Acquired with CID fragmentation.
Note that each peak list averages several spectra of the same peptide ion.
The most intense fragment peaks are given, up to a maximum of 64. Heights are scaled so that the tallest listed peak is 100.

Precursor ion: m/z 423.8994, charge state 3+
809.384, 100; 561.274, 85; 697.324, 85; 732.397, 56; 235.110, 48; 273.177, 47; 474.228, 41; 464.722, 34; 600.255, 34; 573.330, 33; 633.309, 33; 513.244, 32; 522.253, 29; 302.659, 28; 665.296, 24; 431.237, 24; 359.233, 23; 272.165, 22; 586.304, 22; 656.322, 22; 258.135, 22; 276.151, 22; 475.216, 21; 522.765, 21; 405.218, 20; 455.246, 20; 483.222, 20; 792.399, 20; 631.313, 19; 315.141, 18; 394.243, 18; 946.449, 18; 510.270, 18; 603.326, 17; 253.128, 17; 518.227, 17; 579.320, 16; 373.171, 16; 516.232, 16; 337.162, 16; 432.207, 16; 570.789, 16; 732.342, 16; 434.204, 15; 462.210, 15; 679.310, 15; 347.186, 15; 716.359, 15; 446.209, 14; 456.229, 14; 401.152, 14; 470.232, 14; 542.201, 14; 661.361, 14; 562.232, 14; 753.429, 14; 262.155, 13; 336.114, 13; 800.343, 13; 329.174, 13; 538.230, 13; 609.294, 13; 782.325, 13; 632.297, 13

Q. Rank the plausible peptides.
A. LLPHTFVDAEK
Confidence in the match: almost certain
Next best: nothing close

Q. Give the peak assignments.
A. y2-H2O = 258.135, y2 = 276.151, y3-H2O = 329.174, y3 = 347.186, y4 = 462.210, y8-H2O 2+ = 464.722, internal-PHTF = 483.222, y9-H2O 2+ = 513.244, y9 2+ = 522.253, y5 = 561.274, internal-PHTFVD = 697.324, y7 = 809.384, y8 = 946.449

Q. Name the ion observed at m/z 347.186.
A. What appears at m/z 347.186 is y3, namely the last 3 residues (AEK), charge 1+.